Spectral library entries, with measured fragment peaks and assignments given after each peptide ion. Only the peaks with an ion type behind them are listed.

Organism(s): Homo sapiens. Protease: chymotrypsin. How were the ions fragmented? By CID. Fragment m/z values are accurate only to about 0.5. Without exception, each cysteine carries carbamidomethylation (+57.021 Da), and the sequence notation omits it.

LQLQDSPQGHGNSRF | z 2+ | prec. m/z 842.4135
mass = 580.3 | ab = 37 | assignment = y5 or b5-H2O
mass = 598.3 | ab = 15 | assignment = b5
mass = 699.3 | ab = 100 | assignment = y6-H2O
mass = 717.3 | ab = 14 | assignment = y6
mass = 722.0 | ab = 51 | assignment = y13^2
mass = 760.1 | ab = 54 | assignment = b14^2
mass = 774.4 | ab = 25 | assignment = y7
mass = 833.4 | ab = 47 | assignment = precursor-H2O^2
mass = 902.5 | ab = 8 | assignment = y8
mass = 999.5 | ab = 58 | assignment = y9
mass = 1000.6 | ab = 13 | assignment = y9 iso1
mass = 1086.6 | ab = 68 | assignment = y10
mass = 1104.5 | ab = 20 | assignment = b10
mass = 1161.6 | ab = 11 | assignment = b11
mass = 1183.5 | ab = 23 | assignment = y11-H2O
mass = 1201.6 | ab = 23 | assignment = y11
mass = 1202.6 | ab = 9 | assignment = y11 iso1
mass = 1442.7 | ab = 11 | assignment = y13
Reliability: near certain

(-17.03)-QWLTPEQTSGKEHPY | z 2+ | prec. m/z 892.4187
mass = 279.2 | ab = 17 | assignment = y2
mass = 411.2 | ab = 10 | assignment = b3
mass = 512.3 | ab = 25 | assignment = b4
mass = 637.0 | ab = 100 | assignment = y11^2
mass = 687.5 | ab = 39 | assignment = y12^2
mass = 730.5 | ab = 16 | assignment = y6
mass = 753.4 | ab = 27 | assignment = b13^2
mass = 817.3 | ab = 26 | assignment = y7
mass = 883.3 | ab = 36 | assignment = precursor-H2O^2
mass = 918.4 | ab = 23 | assignment = y8
mass = 1029.5 | ab = 12 | assignment = y9-NH3
mass = 1046.6 | ab = 16 | assignment = y9
mass = 1272.6 | ab = 98 | assignment = y11
mass = 1273.6 | ab = 28 | assignment = y11 iso1
mass = 1368.7 | ab = 13 | assignment = b12
mass = 1505.7 | ab = 50 | assignment = b13
mass = 1506.7 | ab = 20 | assignment = b13 iso1
Reliability: near certain

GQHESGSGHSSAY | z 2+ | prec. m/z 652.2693
mass = 253.1 | ab = 5 | assignment = y2
mass = 305.1 | ab = 7 | assignment = b3-H2O
mass = 323.2 | ab = 7 | assignment = b3
mass = 452.2 | ab = 19 | assignment = b4
mass = 521.3 | ab = 19 | assignment = b5-H2O
mass = 526.4 | ab = 25 | assignment = b11^2
mass = 539.3 | ab = 22 | assignment = b5
mass = 550.9 | ab = 15 | assignment = y11-H2O^2
mass = 559.9 | ab = 98 | assignment = y11^2
mass = 561.9 | ab = 100 | assignment = b12^2
mass = 564.3 | ab = 6 | assignment = y5
mass = 621.3 | ab = 8 | assignment = y6
mass = 643.3 | ab = 55 | assignment = precursor-H2O^2
mass = 683.3 | ab = 7 | assignment = b7
mass = 740.3 | ab = 5 | assignment = b8
mass = 765.4 | ab = 15 | assignment = y8
mass = 852.4 | ab = 33 | assignment = y9
mass = 853.4 | ab = 7 | assignment = y9 iso1
mass = 877.5 | ab = 19 | assignment = b9
mass = 878.5 | ab = 10 | assignment = b9 iso1
mass = 963.4 | ab = 6 | assignment = y10-H2O
mass = 964.4 | ab = 12 | assignment = b10
mass = 981.4 | ab = 16 | assignment = y10
mass = 1118.5 | ab = 11 | assignment = y11
Reliability: near certain

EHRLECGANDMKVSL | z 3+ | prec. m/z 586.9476
mass = 219.2 | ab = 26 | assignment = y2
mass = 404.2 | ab = 31 | assignment = y7^2 or b6-H2O^2
mass = 439.3 | ab = 10 | assignment = y8^2
mass = 441.8 | ab = 10 | assignment = b7^2
mass = 446.3 | ab = 14 | assignment = y4
mass = 477.5 | ab = 58 | assignment = b8^2
mass = 525.2 | ab = 43 | assignment = b9-H2O^2
mass = 534.2 | ab = 18 | assignment = b9^2
mass = 547.8 | ab = 9 | assignment = y10^2
mass = 577.4 | ab = 29 | assignment = y5
mass = 581.0 | ab = 100 | assignment = precursor-H2O^3
mass = 657.3 | ab = 20 | assignment = b11^2
mass = 665.4 | ab = 10 | assignment = b5
mass = 675.4 | ab = 11 | assignment = y6-NH3
mass = 692.4 | ab = 37 | assignment = y6
mass = 693.3 | ab = 9 | assignment = y6 iso1
mass = 712.5 | ab = 37 | assignment = b12-H2O^2
mass = 721.5 | ab = 30 | assignment = b12^2
mass = 747.0 | ab = 30 | assignment = y13^2
mass = 762.0 | ab = 100 | assignment = b13-H2O^2
mass = 771.1 | ab = 58 | assignment = b13^2
mass = 805.7 | ab = 96 | assignment = b14-H2O^2
mass = 814.6 | ab = 43 | assignment = b14^2
mass = 864.4 | ab = 14 | assignment = b7-H2O
mass = 877.4 | ab = 18 | assignment = y8
mass = 934.5 | ab = 25 | assignment = y9
Reliability: near certain